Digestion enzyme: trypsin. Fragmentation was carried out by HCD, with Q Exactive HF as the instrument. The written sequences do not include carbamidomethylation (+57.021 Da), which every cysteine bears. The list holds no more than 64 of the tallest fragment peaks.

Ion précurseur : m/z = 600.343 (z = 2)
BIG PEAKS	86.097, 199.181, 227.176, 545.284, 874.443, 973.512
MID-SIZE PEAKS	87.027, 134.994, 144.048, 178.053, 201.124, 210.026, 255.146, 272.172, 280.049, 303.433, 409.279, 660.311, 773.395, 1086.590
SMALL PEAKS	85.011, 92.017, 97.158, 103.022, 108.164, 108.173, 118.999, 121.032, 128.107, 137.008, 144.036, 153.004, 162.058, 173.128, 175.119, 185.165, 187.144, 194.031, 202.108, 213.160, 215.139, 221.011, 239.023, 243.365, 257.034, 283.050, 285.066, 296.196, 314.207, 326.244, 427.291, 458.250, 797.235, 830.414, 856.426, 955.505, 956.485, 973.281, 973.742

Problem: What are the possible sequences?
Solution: IIVTIDSWPR
Match confidence: 0.99

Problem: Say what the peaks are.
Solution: 175.12 y(1) +R, 272.17 y(2) +P, 458.25 y(3) +W, 545.28 y(4) +S, 660.31 y(5) +D, 773.40 y(6) +I, 874.44 y(7) +T, 973.51 y(8) +V, 1086.59 y(9) +I, 227.18 b(2) +II, 326.24 b(3) +V, 427.29 b(4) +T, 255.15 y(2)-NH3, 856.43 y(7)-H2O, 955.51 y(8)-H2O, 956.49 y(8)-NH3, 409.28 b(4)-H2O, 199.18 a(2), 173.13 internal VT-CO, 185.17 internal IV-CO, 187.14 internal TI-CO, 201.12 internal VT, 213.16 internal IV, 215.14 internal TI, 296.20 internal IVT-H2O, 314.21 internal IVT, 86.10 imm L/I

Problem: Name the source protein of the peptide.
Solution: Exosome complex exonuclease RRP44 (Dvir\GJ23805, B4LXN5), residues 404 to 413.

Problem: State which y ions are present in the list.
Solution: y1, y2, y3, y4, y5, y6, y7, y8 and y9.